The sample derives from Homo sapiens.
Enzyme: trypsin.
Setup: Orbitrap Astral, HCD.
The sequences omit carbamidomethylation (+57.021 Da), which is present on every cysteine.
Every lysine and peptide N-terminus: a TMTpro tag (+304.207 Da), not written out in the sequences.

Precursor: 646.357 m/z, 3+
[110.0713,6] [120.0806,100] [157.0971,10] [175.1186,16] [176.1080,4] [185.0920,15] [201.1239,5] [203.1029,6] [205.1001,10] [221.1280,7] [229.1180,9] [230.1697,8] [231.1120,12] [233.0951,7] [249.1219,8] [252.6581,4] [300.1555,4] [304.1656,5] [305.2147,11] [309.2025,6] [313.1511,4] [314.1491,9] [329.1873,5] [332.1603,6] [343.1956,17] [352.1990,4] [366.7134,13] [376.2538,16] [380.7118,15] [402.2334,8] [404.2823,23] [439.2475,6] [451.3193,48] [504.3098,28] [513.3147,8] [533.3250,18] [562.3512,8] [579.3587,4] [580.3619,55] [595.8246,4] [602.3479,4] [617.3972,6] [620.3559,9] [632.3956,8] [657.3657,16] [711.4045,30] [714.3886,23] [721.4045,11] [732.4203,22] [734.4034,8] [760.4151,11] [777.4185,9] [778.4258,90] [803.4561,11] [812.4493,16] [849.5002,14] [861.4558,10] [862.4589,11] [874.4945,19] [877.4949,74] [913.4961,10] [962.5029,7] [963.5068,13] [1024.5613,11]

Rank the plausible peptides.
VESTGVFTTMEK, 99%

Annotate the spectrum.
ion	m/z
F immonium	120.0806
internal GV	157.0971
internal TT-H2O	185.0920
internal TT	203.1029
internal TM-CO	205.1001
internal FT-CO	221.1280
internal FT-H2O	231.1120
internal TM	233.0951
internal FT	249.1219
internal GVF	304.1656
cleaved tag	305.2147
b1	404.2823
y1	451.3193
b2	533.3250
y2-H2O	562.3512
y2	580.3619
b3-H2O	602.3479
b3	620.3559
y3	711.4045
b4	721.4045
b5-H2O	760.4151
b5	778.4258
y4	812.4493
a6	849.5002
b6	877.4949
y5	913.4961
b7	1024.5613

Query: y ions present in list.
y1, y2, y3, y4 and y5.

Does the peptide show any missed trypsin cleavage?
No missed sites.

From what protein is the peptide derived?
Glyceraldehyde-3-phosphate dehydrogenase (GAPDH, P04406), residues 96 to 107.

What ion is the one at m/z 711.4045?
The annotation at m/z 711.4045 is y3, which stands for the last 3 residues (MEK), charge 1+.